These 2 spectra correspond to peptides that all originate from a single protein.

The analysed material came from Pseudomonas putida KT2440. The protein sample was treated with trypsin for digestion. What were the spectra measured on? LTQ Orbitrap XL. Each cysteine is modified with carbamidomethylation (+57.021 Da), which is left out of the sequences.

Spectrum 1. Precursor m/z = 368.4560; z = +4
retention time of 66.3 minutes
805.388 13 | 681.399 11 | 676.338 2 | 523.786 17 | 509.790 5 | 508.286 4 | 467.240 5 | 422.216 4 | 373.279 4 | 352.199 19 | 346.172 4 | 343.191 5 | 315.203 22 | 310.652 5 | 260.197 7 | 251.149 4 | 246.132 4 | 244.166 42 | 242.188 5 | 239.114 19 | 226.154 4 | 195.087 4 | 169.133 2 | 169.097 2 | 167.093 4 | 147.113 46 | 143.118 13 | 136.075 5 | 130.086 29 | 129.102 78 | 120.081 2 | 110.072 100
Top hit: THLMHAVGNHLLK (secure, 99%)
Ions assigned:
110.072: immonium H
129.102: y1-H2O
130.086: y1-NH3
147.113: y1
239.114: b2
242.188: y2-H2O
251.149: int(HL)
260.197: y2
310.652: b5^2
343.191: y12^4
346.172: b6^2
352.199: b3
373.279: y3
422.216: int(GNHL)
681.399: y6

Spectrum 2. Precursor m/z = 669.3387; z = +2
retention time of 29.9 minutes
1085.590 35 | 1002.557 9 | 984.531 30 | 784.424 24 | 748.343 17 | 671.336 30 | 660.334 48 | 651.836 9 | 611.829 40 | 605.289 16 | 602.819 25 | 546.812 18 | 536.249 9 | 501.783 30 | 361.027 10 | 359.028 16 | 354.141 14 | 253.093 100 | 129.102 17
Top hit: DHTTVLHACRK (secure, 99%)
Ions assigned:
129.102: y1-H2O
253.093: b2
354.141: b3
536.249: b5-H2O
602.819: y10-H2O^2
611.829: y10^2
660.334: p-H2O^2
671.336: y5
784.424: y6
984.531: y8
1085.590: y9

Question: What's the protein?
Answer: Chromosomal replication initiator protein DnaA (dnaA, P0A116).

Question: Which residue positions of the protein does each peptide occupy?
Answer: THLMHAVGNHLLK (218-230), DHTTVLHACRK (472-482).

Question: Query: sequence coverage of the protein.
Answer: Of 506 residues, they cover 24 (5%).